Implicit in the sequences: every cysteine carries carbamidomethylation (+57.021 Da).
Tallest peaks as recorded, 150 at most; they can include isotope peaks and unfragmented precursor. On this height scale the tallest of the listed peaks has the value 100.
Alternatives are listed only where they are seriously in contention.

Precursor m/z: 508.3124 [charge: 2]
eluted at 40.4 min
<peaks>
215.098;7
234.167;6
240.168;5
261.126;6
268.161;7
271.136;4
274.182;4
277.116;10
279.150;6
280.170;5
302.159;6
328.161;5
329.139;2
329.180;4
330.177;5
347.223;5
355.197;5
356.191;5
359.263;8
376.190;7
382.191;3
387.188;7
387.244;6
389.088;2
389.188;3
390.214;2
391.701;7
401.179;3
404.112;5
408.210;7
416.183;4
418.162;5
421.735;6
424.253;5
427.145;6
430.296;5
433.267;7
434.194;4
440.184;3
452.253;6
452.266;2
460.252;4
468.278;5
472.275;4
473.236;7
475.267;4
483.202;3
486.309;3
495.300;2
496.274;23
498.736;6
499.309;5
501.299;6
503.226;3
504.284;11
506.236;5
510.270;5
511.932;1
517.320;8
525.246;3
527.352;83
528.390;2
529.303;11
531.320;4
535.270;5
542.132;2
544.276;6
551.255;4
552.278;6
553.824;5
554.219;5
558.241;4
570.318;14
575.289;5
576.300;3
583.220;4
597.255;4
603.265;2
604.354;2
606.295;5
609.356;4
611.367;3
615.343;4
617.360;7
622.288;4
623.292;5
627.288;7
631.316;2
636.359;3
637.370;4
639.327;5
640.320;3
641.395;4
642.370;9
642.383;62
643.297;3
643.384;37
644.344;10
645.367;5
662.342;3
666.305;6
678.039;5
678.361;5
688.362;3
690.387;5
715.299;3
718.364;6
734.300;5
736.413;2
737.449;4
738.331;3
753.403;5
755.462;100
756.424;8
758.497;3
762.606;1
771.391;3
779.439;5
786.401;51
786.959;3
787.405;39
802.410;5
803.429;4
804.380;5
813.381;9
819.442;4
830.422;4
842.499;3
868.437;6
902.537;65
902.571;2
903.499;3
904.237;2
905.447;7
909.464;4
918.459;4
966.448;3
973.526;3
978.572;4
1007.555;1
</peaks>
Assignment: LFIDPAVLK [high, 99%]
Mods: none; Mass error: -1.1 ppm; Cleavages seen: 7 of 8; From protein: Chitooligosaccharide deacetylase (CCNA_01180, A0A0H3C7H9); Protein positions: 100-108; Protein's organism: Caulobacter vibrioides; Neutral mass: 1014.610 Da; Stretches of unproven order: L8-K9
Identified fragments:
755.46 → y7
527.35 → y5
902.54 → y8
642.38 → y6
643.38 → y6 isotope
756.42 → b7
359.26 → y3
473.24 → FIDP internal
499.31 → precursor-H2O^2
430.30 → y4
737.45 → y7-H2O

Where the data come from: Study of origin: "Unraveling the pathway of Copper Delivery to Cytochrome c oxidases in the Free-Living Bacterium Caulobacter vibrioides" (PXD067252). Sample species: Caulobacter vibrioides NA1000. Sample conditions: strain: NA1000; material: whole cells. Proteolytic enzyme: trypsin. The data come from timsTOF Pro.